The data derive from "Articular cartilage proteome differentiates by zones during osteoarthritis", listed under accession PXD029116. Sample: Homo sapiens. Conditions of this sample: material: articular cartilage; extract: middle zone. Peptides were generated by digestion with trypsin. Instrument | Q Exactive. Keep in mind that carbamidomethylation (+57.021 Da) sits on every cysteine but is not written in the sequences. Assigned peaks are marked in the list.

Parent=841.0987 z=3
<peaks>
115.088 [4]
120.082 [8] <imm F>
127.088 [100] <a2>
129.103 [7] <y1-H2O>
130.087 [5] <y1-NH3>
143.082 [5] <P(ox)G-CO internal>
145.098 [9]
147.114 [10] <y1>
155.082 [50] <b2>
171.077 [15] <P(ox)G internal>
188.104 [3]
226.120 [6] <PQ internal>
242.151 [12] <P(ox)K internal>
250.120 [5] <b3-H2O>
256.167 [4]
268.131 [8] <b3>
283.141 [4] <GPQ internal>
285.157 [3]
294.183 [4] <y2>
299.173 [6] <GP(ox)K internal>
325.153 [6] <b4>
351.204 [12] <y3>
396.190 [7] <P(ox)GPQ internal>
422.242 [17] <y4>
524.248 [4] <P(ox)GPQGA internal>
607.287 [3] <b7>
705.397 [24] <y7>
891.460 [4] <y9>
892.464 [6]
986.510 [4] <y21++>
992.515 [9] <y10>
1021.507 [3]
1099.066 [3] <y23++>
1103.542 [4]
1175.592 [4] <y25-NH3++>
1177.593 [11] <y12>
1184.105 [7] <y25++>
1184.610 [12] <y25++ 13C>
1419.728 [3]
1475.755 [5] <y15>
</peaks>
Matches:
1. GPP(ox)GPQGATGPLGP(ox)KGQTGEP(ox)GIAGFK | 70%
2. GPP(ox)GPQGATGP(ox)LGPKGQTGEP(ox)GIAGFK | 5%
Measured neutral mass: 2520.274 Da